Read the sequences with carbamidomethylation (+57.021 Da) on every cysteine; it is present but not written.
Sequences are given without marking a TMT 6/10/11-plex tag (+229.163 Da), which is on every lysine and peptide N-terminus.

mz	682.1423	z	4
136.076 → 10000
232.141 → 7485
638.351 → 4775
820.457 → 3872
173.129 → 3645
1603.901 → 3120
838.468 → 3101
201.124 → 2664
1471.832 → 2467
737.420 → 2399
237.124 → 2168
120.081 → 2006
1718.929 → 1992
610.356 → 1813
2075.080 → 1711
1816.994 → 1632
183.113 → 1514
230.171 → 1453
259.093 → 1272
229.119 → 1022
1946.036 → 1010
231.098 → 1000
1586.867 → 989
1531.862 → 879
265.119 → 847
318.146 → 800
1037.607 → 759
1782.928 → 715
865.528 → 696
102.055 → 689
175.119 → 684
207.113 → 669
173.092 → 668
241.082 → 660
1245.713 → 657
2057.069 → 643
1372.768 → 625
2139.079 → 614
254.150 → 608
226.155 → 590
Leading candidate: KALEESESSQLISPPLAQAIR - low, 60% or other - low, 40%
Annotated peaks:
* 230.171 = cleaved tag
* 865.528 = y(8)
* 102.055 = Imm-E
* 175.119 = y(1)
* 1245.713 = b(7)

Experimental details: Material from Homo sapiens was analysed. Sample conditions: strain: iPSC line with NKX2-1 GFP and SFTPC tdTomato reporters; material: iPSC-derived alveolar epithelial type 2 cells; genotype: doxycycline-inducible KRAS G12D in AAVS1; extract: whole proteome; tmt mix: doxycycline vs vehicle. Peptides were generated by digestion with trypsin. Mass spectrometer used: Q Exactive HF-X. Note that fragments of known charge are reported as if singly charged.